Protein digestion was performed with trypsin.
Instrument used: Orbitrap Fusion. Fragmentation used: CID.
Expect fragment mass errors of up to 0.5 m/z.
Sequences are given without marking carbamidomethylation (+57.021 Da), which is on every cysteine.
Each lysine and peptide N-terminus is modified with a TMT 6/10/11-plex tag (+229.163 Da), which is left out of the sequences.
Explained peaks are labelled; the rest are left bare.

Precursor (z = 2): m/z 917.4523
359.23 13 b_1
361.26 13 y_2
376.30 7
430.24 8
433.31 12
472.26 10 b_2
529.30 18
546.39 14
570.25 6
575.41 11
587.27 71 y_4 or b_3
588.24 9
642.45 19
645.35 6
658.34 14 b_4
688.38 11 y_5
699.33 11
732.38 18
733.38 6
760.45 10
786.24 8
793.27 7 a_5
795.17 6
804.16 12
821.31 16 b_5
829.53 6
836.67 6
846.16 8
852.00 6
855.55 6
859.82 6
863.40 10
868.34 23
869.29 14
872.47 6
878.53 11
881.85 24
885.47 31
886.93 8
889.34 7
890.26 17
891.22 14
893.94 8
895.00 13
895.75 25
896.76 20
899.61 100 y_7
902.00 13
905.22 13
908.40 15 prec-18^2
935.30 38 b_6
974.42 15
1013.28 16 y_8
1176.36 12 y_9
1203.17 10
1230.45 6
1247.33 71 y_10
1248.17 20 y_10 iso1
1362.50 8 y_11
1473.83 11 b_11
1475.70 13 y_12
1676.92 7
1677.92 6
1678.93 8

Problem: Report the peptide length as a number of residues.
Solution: Residue count: 13.

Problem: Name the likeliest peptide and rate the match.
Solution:
1) ELDAYNPNTPEWR | 99%

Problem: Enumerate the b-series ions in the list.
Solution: b1, b2, b4, b5, b6 and b11.